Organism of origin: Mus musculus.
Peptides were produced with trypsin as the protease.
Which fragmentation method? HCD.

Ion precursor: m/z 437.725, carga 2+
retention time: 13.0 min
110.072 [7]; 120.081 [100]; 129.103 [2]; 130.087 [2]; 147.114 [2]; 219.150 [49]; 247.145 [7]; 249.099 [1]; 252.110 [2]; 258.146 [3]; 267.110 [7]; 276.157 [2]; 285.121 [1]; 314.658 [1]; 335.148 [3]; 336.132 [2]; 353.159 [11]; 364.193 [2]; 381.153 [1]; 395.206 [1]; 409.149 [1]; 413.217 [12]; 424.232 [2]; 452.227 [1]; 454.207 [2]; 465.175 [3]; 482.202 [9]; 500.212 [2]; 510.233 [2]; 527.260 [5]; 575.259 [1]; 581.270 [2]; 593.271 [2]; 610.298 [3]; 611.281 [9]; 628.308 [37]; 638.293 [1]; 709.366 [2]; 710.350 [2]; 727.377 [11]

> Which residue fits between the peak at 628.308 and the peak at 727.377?
gap=99.069; residue=valine (V); residue mass=99.068

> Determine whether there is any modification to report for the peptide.
No modification to report.

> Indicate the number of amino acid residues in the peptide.
Residues: 7.

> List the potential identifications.
FVTNHEK, 99%

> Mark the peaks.
mz,ion
110.07,imm(H)
120.08,imm(F)
129.10,y1-H2O
130.09,y1-NH3
147.11,y1
219.15,a2
247.15,b2
249.10,internal HE-H2O
252.11,internal NH
258.15,y2-H2O
267.11,internal HE
276.16,y2
314.66,y5 2+
335.15,internal TNH-H2O
353.16,internal TNH
364.19,y6 2+
381.15,internal NHE
395.21,y3-H2O
413.22,y3
452.23,internal VTNH
482.20,internal TNHE
510.23,y4-NH3
527.26,y4
610.30,y5-H2O
611.28,y5-NH3
628.31,y5
709.37,y6-H2O
710.35,y6-NH3
727.38,y6

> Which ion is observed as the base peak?
The peak at m/z 120.081 belongs to imm(F), i.e. the immonium ion of phenylalanine.

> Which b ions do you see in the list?
b2.

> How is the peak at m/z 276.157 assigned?
Ion y2 is the peak at m/z 276.157: the last 2 residues (EK), charge 1+.